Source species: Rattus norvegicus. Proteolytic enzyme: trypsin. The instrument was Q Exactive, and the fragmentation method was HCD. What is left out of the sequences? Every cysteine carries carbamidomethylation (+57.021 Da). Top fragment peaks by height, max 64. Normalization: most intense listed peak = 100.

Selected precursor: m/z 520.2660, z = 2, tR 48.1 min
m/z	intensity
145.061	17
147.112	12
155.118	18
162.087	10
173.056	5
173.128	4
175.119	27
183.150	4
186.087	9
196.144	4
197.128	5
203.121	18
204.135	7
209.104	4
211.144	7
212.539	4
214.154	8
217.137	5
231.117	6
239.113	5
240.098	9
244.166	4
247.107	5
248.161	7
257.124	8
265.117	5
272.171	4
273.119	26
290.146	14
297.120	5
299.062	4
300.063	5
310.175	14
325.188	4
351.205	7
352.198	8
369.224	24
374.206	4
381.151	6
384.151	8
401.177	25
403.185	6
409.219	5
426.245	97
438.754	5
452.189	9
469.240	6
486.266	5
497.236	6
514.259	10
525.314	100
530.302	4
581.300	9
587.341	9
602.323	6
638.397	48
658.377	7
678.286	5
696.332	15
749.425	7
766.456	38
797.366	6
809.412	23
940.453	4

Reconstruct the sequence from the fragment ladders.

Neutral precursor mass: 1038.517 Da, from m/z 520.2660 at charge 2+.

y series (read from the C-terminus; start 19.018, water plus a proton):
y1 175.119: +156.101 = R
y2 290.146: +115.027 = D
y4 581.300: +291.154 = a gap that fits K + Y (order open)
y5 696.332: +115.032 = D
y6 809.412: +113.080 = L/I
y7 940.453: +131.041 = M
What is left from the last y ion to MH+: 99.07 = V

Result: VMLD<291.154>DR, incomplete where a mass is shown. L is written for L/I.

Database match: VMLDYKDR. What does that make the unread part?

YK accounts for the 291.154 gap (calc. 291.158).
The whole peptide comes to 1038.517 Da, against 1038.517 measured.

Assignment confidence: very strong, 99%
Fragment assignments: 175.119 [y1] | 273.119 [y2-NH3] | 809.412 [y6] | 203.121 [a2] | 696.332 [y5] | 290.146 [y2] | 581.300 [y4] | 231.117 [b2] | 940.453 [y7]
Further peaks fit a co-eluting peptide: SGQQIVGPPR [z=2] - 145.061 [b2] | 272.171 [y2] | 369.224 [y3] | 401.177 [b4] | 426.245 [y4] | 514.259 [b5] | 525.314 [y5] | 638.397 [y6] | 766.456 [y7]